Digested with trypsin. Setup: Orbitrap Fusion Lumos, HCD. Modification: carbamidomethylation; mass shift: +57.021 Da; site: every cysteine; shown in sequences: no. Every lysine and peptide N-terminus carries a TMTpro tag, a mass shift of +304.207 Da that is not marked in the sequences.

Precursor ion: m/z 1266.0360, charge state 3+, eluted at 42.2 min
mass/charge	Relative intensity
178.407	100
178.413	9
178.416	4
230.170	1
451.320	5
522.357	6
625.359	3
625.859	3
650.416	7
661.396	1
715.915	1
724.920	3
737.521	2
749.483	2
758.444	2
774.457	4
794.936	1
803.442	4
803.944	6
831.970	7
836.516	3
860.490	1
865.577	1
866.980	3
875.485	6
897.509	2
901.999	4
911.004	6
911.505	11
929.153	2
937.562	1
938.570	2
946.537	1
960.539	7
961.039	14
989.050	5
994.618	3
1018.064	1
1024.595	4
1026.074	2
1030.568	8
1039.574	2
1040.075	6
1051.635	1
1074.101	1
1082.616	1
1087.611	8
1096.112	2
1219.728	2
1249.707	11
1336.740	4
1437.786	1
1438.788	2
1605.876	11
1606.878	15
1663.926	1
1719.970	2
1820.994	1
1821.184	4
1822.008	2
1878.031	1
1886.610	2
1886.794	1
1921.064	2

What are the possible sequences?
KQEGPATQVDSAVGTLPATSPQSTSVQAK
Estimated confidence: 0.99
Close rivals: none

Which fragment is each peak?
mz,ion
451.32,y1
522.36,y2
625.36,y9++
625.86,y9++ M+1
650.42,y3
715.92,b8-H2O++
724.92,b8++
737.52,b1
749.48,y4
774.46,b9++
794.94,y13-NH3++
803.44,y13++
803.94,y13++ M+1
831.97,b10++
836.52,y5
865.58,b2
866.98,b11-NH3++
875.49,b11++
902.00,b12-H2O++
911.00,b12++
911.51,b12++ M+1
937.56,y6
938.57,y6 M+1
960.54,b13++
961.04,b13++ M+1
989.05,b14++
994.62,b3
1024.60,y7
1030.57,b15-H2O++
1039.57,b15++
1040.08,b15++ M+1
1051.64,b4
1087.61,b16-NH3++
1096.11,b16++
1219.73,b6
1249.71,y9
1336.74,y10
1437.79,y11
1438.79,y11 M+1
1605.88,y13
1606.88,y13 M+1
1820.99,b12
1822.01,b12 M+1

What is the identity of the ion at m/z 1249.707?
It is y9 at m/z 1249.707: the last 9 residues (PQSTSVQAK), charge 1+.

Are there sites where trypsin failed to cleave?
1, after K1.

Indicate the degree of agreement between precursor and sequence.
The m/z calculates to 1266.0351, so the error is +0.7 ppm.